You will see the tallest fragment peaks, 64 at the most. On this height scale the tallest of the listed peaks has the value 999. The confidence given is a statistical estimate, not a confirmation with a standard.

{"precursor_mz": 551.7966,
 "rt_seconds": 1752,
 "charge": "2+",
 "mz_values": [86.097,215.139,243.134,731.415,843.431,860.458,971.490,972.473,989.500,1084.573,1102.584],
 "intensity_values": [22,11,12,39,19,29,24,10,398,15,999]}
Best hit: IEESRAERI (prob. 99%)
Mods: none | Formula: C45H79N15O17 | Monoisotopic mass: 1101.5778 Da | Intensity explained: 99% | Bond coverage: 4 of 8 | Protein match: Caveolae-associated protein 1 (CAVIN1, Q6NZI2) | Residues: 213-221 | Neutral mass: 1101.579 Da
Annotated peaks: [(86.10, "Imm-L/I"), (215.14, "a2"), (243.13, "b2"), (731.42, "y6"), (843.43, "y7-17"), (860.46, "y7"), (971.49, "b8"), (972.47, "y8-17"), (989.50, "y8"), (1102.58, "precursor")]

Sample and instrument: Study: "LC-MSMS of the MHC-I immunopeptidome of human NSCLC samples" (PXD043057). The specimen is from Homo sapiens. Experimental condition: material: lung tumor tissue; clinical group: non-small cell lung carcinoma; extract: MHC class I immunoprecipitation (W6/32), eluted peptides. No protease step here; the peptides were measured undigested. The instrument was orbitrap.